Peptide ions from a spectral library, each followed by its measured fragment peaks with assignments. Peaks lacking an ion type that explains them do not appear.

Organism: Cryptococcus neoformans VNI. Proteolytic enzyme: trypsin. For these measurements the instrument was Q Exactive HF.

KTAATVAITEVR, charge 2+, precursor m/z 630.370
72.08 60 Imm-V
84.08 999 Imm-K-NH3
86.10 108 Imm-L/I
101.11 203 a1
175.12 183 y1
212.14 78 b2-H2O
230.15 203 b2
244.13 66 internal TAA
274.19 297 y2
372.22 127 b4
473.27 120 b5
504.28 134 y4
572.34 121 b6
617.36 132 y5
621.36 140 p-H2O^2
688.40 252 y6
888.52 93 y8
How sure: 0.99